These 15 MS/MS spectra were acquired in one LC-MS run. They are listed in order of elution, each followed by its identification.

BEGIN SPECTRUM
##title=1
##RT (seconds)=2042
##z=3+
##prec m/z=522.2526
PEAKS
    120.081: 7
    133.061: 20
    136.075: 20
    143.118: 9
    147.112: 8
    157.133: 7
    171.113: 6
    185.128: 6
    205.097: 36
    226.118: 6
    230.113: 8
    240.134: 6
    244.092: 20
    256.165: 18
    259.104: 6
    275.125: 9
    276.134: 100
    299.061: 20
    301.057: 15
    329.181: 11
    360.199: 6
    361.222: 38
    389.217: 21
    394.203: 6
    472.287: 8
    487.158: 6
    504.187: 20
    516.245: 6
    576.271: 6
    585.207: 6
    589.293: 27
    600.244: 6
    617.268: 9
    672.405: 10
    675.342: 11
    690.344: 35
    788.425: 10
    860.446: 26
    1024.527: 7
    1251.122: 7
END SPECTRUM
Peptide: MNSGNISGLTNEQAK selected as M+1 [probable]
Modifications: none | Calculated monoisotopic mass: 1562.7359 Da | Taxon: Candidatus Thiodictyon
Fragment ions: 147.11 = y1; 589.29 = y5; 690.34 = y6; 860.45 = y8; 504.19 = b5; 617.27 = b6; 329.18 = y3-17; 487.16 = b5-17; 600.24 = b6-17; 516.25 = parent-17^3; 259.10 = int NSG

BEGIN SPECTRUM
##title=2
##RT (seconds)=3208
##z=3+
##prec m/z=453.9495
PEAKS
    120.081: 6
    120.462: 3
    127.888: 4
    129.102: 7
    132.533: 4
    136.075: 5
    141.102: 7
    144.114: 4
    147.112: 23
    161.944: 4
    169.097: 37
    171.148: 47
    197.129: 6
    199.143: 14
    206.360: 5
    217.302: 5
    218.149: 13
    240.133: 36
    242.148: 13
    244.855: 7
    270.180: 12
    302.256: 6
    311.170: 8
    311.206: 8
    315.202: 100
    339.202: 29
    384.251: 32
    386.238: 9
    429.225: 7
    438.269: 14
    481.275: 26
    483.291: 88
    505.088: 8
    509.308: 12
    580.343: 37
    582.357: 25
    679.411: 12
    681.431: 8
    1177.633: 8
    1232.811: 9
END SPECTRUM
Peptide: VVAAPAAVVVPAPAK [confident]
Modifications: none | Calculated monoisotopic mass: 1358.8286 Da | Precursor error: -1.4 ppm | Taxon: Candidatus Thiodictyon
Fragment ions: 147.11 = y1; 218.15 = y2; 315.20 = y3; 386.24 = y4; 483.29 = y5; 242.15 = y5^2; 582.36 = y6; 681.43 = y7; 199.14 = b2; 270.18 = b3; 438.27 = b5; 509.31 = b6; 580.34 = b7; 679.41 = b8; 129.10 = y1-18; 171.15 = a2; 141.10 = int AP-28; 169.10 = int AP; 197.13 = int VP; 240.13 = int AAP; 311.17 = int AAPA; 339.20 = int VAAP

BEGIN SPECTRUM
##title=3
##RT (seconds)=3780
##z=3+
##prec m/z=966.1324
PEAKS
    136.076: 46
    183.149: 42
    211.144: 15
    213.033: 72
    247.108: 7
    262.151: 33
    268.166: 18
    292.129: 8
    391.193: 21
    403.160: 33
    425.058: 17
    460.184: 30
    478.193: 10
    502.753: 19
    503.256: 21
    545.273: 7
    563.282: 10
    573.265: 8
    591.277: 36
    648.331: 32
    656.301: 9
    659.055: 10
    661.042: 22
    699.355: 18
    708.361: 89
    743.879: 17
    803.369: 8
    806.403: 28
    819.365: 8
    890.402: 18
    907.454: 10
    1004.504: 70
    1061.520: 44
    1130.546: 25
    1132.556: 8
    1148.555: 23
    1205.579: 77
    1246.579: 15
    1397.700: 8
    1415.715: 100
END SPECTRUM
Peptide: EYQGISPNGATGAYAPIGSGPTGTGTVESR selected as M+1 [probable]
Modifications: none | Calculated monoisotopic mass: 2894.3682 Da | Taxon: Candidatus Thiodictyon
Fragment ions: 262.15 = y2; 391.19 = y3; 648.33 = y6; 806.40 = y8; 907.45 = y9; 1004.50 = y10; 502.75 = y10^2; 1061.52 = y11; 1148.56 = y12; 1205.58 = y13; 1415.72 = y15; 708.36 = y15^2; 743.88 = y16^2; 478.19 = b4; 591.28 = b5; 1246.58 = b13; 1130.55 = y12-18; 1397.70 = y15-18; 699.36 = y15-18^2; 403.16 = b3-18; 460.18 = b4-18; 573.27 = b5-18; 563.28 = a5; 183.15 = int PI-28; 211.14 = int PI; 268.17 = int PIG; 292.13 = int YQ; 136.08 = imm(Y); 503.26 = y10^2+i

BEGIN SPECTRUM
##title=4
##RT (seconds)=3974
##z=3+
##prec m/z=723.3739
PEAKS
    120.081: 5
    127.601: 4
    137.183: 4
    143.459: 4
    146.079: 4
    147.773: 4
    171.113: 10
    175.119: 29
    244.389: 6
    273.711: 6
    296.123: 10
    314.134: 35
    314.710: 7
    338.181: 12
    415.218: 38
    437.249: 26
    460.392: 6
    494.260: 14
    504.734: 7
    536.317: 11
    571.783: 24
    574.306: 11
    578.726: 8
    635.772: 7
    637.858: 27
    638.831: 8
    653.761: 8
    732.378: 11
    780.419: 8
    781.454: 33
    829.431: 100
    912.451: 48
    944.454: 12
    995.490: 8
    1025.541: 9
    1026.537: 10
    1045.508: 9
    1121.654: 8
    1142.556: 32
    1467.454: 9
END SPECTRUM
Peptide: ISHVVNFDIPTDPSAYVHR selected as M+1 [confident]
Modifications: none | Calculated monoisotopic mass: 2166.0858 Da | Taxon: Candidatus Thiodictyon
Fragment ions: 175.12 = y1; 574.31 = y4; 732.38 = y6; 829.43 = y7; 415.22 = y7^2; 944.45 = y8; 1045.51 = y9; 1142.56 = y10; 571.78 = y10^2; 338.18 = b3; 437.25 = b4; 536.32 = b5; 912.45 = b8; 1025.54 = b9; 296.12 = int PTD-18; 314.13 = int PTD; 120.08 = imm(F); 1026.54 = b9+i

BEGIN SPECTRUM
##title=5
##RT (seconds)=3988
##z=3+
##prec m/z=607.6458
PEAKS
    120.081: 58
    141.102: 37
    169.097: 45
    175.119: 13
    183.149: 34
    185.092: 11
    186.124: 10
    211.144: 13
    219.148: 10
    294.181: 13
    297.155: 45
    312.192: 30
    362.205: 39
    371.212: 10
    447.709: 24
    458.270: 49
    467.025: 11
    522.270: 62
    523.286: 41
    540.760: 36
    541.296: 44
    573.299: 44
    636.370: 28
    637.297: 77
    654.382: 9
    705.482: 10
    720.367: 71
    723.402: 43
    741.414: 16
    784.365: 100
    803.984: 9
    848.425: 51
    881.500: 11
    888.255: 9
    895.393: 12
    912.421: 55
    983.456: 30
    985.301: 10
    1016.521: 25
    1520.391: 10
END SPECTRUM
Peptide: PLTAGTLSPAQFDTM(+15.99)VR [confident]
Modifications: oxidation on M15 | Calculated monoisotopic mass: 1819.9138 Da | Precursor error: +1.0 ppm | Taxon: Candidatus Thiodictyon
Fragment ions: 175.12 = y1; 522.27 = y4; 637.30 = y5; 784.37 = y6; 912.42 = y7; 983.46 = y8; 540.76 = y9^2; 211.14 = b2; 312.19 = b3; 541.30 = b6; 654.38 = b7; 741.41 = b8; 458.27 = y4-64; 573.30 = y5-64; 720.37 = y6-64; 848.43 = y7-64; 895.39 = y7-17; 447.71 = y7-18^2; 1016.52 = y9-64; 294.18 = b3-18; 523.29 = b6-18; 636.37 = b7-18; 723.40 = b8-18; 183.15 = a2; 141.10 = int PA-28; 169.10 = int PA; 185.09 = int SP; 297.16 = int PAQ; 120.08 = imm(F)

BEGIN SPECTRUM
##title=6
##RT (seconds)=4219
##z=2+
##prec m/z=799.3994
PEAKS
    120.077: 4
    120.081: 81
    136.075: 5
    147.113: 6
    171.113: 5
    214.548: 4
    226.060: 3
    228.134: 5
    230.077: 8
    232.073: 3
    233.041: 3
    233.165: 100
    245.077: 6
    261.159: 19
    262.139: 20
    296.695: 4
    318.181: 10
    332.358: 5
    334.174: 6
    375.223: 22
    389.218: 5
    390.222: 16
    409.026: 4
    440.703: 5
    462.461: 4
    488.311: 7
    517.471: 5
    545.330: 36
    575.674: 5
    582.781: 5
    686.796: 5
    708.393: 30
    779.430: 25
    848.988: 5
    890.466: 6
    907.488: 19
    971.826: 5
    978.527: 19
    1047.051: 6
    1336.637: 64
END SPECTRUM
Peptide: FLGGDEAQAYGLIDK selected as M+1 [confident]
Modifications: none | Calculated monoisotopic mass: 1595.7831 Da | Taxon: Candidatus Thiodictyon
Fragment ions: 147.11 = y1; 262.14 = y2; 375.22 = y3; 488.31 = y4; 545.33 = y5; 708.39 = y6; 779.43 = y7; 390.22 = y7^2; 907.49 = y8; 978.53 = y9; 1336.64 = y13; 261.16 = b2; 318.18 = b3; 890.47 = y8-17; 233.17 = a2; 171.11 = int LG; 228.13 = int LGG; 230.08 = int GGD; 245.08 = int DE; 334.17 = int YGL; 120.08 = imm(F); 136.08 = imm(Y)

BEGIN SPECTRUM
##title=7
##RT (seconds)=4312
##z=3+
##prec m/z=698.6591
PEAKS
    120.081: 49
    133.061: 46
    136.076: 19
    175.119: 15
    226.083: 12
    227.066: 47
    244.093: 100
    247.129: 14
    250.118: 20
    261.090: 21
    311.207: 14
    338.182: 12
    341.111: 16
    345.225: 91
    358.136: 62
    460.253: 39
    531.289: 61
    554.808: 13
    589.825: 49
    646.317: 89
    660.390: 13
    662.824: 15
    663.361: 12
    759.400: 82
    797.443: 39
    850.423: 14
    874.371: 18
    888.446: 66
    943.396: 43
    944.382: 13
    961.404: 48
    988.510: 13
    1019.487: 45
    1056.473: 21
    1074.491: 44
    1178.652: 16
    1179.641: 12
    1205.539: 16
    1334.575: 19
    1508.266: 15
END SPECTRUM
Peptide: SHLGNYSDSLMELDADIGR selected as M+1 [confident]
Modifications: none | Calculated monoisotopic mass: 2091.9531 Da | Taxon: Candidatus Thiodictyon
Fragment ions: 175.12 = y1; 345.23 = y3; 460.25 = y4; 531.29 = y5; 646.32 = y6; 759.40 = y7; 888.45 = y8; 1019.49 = y9; 338.18 = b3; 874.37 = b8; 961.40 = b9; 1074.49 = b10; 1205.54 = b11; 1334.58 = b12; 943.40 = b9-18; 944.38 = b9-17; 1056.47 = b10-18; 261.09 = int ME; 136.08 = imm(Y)

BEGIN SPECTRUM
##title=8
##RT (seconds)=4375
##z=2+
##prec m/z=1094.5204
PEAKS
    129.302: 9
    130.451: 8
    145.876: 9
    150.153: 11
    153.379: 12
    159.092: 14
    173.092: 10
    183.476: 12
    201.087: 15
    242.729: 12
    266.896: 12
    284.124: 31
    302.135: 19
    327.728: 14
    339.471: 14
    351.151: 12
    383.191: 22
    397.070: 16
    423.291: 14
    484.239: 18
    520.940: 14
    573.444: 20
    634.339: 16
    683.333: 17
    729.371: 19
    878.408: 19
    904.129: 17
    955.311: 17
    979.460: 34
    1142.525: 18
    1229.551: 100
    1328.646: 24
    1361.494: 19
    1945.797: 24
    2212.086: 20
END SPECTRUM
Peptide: AETVEDLTVSYTEDGIETSK selected as M+1 [probable]
Modifications: none | Calculated monoisotopic mass: 2186.0114 Da | Taxon: Candidatus Thiodictyon
Fragment ions: 634.34 = y6; 878.41 = y8; 979.46 = y9; 1142.53 = y10; 1229.55 = y11; 201.09 = b2; 302.14 = b3; 284.12 = b3-18; 383.19 = b4-18; 173.09 = a2

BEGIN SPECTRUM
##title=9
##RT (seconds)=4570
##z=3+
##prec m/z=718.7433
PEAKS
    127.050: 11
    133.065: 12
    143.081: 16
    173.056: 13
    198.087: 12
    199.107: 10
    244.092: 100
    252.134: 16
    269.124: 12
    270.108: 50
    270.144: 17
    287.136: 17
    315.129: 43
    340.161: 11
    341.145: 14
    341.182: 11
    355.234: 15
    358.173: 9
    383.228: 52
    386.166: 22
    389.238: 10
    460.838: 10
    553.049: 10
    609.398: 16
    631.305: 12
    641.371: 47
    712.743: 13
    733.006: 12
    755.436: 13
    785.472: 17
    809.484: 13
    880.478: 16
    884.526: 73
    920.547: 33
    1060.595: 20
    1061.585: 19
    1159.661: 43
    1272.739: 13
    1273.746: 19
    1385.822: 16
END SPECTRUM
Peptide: GDAAAPTAILLVNHGLHLELK selected as M+1 [confident]
Modifications: none | Calculated monoisotopic mass: 2152.2004 Da | Taxon: Candidatus Thiodictyon
Fragment ions: 389.24 = y3; 809.48 = y7; 1060.60 = y9; 1159.66 = y10; 1272.74 = y11; 1385.82 = y12; 785.47 = y14^2; 884.53 = y16^2; 173.06 = b2; 244.09 = b3; 315.13 = b4; 386.17 = b5; 287.14 = a4; 358.17 = a5; 143.08 = int AA; 199.11 = int PT; 252.13 = int APT-18; 270.14 = int APT; 341.18 = int AAPT; 383.23 = int PTAI; 609.40 = int PTAILL; 1273.75 = y11+i

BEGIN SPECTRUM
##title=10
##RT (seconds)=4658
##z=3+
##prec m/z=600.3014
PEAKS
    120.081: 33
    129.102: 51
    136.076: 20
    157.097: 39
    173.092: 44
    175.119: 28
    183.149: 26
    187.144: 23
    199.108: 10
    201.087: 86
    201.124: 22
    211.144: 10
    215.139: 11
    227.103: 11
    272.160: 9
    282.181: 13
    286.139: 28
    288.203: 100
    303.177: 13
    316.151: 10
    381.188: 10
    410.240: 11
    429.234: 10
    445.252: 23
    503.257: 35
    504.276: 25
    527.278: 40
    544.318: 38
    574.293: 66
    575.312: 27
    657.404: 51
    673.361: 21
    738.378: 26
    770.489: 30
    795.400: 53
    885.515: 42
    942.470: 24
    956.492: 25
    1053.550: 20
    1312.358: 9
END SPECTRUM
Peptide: AEVPLAQM(+15.99)FGYATDLR selected as M+1 [confident]
Modifications: oxidation on M8 | Calculated monoisotopic mass: 1796.8767 Da | Taxon: Candidatus Thiodictyon
Fragment ions: 175.12 = y1; 288.20 = y2; 504.28 = y4; 575.31 = y5; 738.38 = y6; 795.40 = y7; 942.47 = y8; 201.09 = b2; 173.09 = a2; 272.16 = a3; 183.15 = int PL-28; 211.14 = int PL; 282.18 = int PLA; 410.24 = int PLAQ; 120.08 = imm(F); 136.08 = imm(Y)

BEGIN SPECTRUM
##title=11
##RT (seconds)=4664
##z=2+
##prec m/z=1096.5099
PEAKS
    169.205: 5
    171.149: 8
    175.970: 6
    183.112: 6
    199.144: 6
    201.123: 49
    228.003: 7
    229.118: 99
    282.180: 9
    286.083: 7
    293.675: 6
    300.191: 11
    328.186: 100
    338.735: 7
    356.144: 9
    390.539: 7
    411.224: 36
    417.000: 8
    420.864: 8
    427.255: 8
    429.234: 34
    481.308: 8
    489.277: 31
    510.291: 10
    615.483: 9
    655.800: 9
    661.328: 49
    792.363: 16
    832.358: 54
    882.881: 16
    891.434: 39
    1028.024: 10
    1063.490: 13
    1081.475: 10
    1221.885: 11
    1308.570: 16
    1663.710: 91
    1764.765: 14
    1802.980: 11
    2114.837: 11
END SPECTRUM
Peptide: VEVVTPEENMGDVMGDLNSR selected as M+1 [confident]
Modifications: none | Calculated monoisotopic mass: 2189.9933 Da | Taxon: Candidatus Thiodictyon
Fragment ions: 489.28 = y4; 661.33 = y6; 792.36 = y7; 891.43 = y8; 1063.49 = y10; 1308.57 = y12; 1663.71 = y15; 832.36 = y15^2; 1764.77 = y16; 882.88 = y16^2; 229.12 = b2; 328.19 = b3; 427.26 = b4; 510.29 = b5-18; 201.12 = a2; 300.19 = a3; 171.15 = int VV-28; 199.14 = int VV; 356.14 = int PEE; 429.23 = int EVVT

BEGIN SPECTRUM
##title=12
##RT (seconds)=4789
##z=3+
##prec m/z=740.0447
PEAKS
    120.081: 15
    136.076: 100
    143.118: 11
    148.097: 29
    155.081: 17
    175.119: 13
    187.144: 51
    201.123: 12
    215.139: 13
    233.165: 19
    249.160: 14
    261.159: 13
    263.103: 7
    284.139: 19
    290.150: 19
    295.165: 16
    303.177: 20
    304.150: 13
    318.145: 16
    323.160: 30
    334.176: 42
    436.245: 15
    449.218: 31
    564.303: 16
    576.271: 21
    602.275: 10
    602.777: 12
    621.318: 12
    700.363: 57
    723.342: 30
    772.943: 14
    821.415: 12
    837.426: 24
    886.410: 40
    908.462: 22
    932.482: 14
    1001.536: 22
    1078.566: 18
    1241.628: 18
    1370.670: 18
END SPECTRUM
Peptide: LGYLEATVEYGLAHPELGER selected as M+1 [probable]
Modifications: none | Calculated monoisotopic mass: 2216.1113 Da | Taxon: Candidatus Thiodictyon
Fragment ions: 175.12 = y1; 700.36 = y6; 837.43 = y7; 908.46 = y8; 1078.57 = y10; 1241.63 = y11; 621.32 = y11^2; 1370.67 = y12; 821.42 = y15^2; 334.18 = b3; 143.12 = a2; 136.08 = imm(Y)

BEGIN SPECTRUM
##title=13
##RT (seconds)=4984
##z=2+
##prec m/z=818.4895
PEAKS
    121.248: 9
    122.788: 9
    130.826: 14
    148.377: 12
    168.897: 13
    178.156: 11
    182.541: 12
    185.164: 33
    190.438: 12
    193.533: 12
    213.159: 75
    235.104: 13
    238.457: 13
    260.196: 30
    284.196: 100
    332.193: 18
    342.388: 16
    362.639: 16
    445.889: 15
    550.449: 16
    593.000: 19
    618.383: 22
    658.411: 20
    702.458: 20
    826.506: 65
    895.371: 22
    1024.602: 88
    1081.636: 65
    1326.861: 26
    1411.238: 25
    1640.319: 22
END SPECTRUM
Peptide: LVALGTGPTPLLGADLK [probable]
Modifications: none | Calculated monoisotopic mass: 1634.9607 Da | Precursor error: +2.3 ppm | Taxon: Candidatus Thiodictyon
Fragment ions: 260.20 = y2; 826.51 = y8; 1024.60 = y10; 213.16 = b2; 284.20 = b3; 185.16 = a2

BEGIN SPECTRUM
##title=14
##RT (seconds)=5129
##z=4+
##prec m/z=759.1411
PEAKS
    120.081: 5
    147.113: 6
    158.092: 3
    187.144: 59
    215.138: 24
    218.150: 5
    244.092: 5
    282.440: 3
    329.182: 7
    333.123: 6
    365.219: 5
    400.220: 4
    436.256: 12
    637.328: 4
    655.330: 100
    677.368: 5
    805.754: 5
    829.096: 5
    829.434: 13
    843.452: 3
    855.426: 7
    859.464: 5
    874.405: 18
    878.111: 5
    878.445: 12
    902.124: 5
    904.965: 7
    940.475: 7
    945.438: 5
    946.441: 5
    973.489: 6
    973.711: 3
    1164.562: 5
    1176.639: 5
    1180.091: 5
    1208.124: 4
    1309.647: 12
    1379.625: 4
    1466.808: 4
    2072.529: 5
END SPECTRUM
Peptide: TLNAM(+15.99)AAGQVLHVIATDPGSVRDFDAFAK selected as M+2 [probable]
Modifications: oxidation on M5 | Calculated monoisotopic mass: 3030.5233 Da | Taxon: Candidatus Thiodictyon
Fragment ions: 147.11 = y1; 218.15 = y2; 365.22 = y3; 436.26 = y4; 1309.65 = y12; 655.33 = y12^2; 855.43 = y16^2; 904.97 = y17^2; 829.10 = y24^3; 878.11 = y25^3; 215.14 = b2; 329.18 = b3; 400.22 = b4; 874.41 = b9; 973.49 = b10; 187.14 = a2; 333.12 = int NAM(+15.99); 120.08 = imm(F); 829.43 = y24^3+i; 878.45 = y25^3+i

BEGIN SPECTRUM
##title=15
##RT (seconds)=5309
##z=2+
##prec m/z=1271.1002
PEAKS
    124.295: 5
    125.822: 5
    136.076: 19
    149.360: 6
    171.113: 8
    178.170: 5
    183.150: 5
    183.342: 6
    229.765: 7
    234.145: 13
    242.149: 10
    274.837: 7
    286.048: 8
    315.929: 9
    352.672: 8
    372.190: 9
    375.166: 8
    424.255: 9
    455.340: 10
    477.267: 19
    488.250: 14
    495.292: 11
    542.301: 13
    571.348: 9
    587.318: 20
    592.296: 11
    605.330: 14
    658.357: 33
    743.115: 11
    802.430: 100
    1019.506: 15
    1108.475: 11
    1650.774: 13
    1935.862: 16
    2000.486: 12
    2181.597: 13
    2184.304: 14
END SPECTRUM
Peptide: LGAYTVAYADDFAYTDPIDGSVSK selected as M+2 [probable]
Modifications: none | Calculated monoisotopic mass: 2538.1802 Da | Taxon: Candidatus Thiodictyon
Fragment ions: 234.15 = y2; 477.27 = y5; 592.30 = y6; 802.43 = y8; 171.11 = b2; 242.15 = b3; 605.33 = b6; 488.25 = b5-18; 587.32 = b6-18; 658.36 = b7-18; 136.08 = imm(Y)

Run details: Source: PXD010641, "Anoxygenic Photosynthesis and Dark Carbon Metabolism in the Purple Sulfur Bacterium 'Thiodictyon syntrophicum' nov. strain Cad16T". The sample was taken from Candidatus Thiodictyon syntrophicum str. Cad16. The sample: strain: Cad16T; genome: GCA_002813775.1; material: cells from in situ dialysis bag culture; medium: autotrophic Pfennig's medium II; setting: Lake Cadagno chemocline, in situ. The peptides result from digestion with trypsin. The instrument in this experiment was Q Exactive; ions were fragmented by HCD.